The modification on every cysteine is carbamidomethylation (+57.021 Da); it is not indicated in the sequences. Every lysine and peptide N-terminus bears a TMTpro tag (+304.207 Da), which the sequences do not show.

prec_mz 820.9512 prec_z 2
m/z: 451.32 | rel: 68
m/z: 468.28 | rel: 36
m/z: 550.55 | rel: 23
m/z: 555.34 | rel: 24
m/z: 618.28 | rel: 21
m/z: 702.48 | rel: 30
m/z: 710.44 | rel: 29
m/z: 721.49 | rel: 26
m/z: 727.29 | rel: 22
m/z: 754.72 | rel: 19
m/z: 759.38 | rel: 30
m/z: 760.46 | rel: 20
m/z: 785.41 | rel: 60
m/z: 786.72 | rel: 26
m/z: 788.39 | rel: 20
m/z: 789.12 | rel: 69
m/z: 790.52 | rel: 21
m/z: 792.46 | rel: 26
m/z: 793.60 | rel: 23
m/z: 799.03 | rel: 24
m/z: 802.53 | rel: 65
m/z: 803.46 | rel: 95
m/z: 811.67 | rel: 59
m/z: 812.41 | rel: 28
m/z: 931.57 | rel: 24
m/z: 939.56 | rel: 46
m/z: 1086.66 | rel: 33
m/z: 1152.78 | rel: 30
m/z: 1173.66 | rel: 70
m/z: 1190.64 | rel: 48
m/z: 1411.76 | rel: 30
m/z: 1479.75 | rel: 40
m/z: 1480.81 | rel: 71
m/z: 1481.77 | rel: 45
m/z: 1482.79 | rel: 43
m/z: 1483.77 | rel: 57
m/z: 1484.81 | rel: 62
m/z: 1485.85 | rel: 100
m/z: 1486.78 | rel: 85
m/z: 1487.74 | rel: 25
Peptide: YSFGATCVK
Match probability: 99%
Formula: C62[13C]14H119N13[15N]4O20S; Calculated mass: 1639.8889 Da; Share of listed intensity explained: 28%; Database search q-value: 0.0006; From protein: Epidermal growth factor receptor (EGFR, P00533); Position in protein: 285-293; Organism: Homo sapiens; Neutral mass: 1639.888 Da; Residues the ladder does not order: A5-T6
Labelled peaks: 1173.66 (y8), 451.32 (y1), 1190.64 (b8), 939.56 (y6), 468.28 (b1), 1086.66 (y7), 702.48 (b3), 759.38 (b4), 710.44 (y3), 555.34 (b2), 931.57 (b6), 550.55 (y2)

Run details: The material is from Homo sapiens. Sample details: material: retina (macular punch inferior to fovea); mixed in multiplex: post-mortem interval 12 h and 18 h, 7 donors; fraction: high pH fraction 31% acetonitrile. Proteins were subjected to digestion with trypsin. Instrument: Orbitrap Eclipse; fragmentation: CID. Fragment tolerance: 0.5 m/z.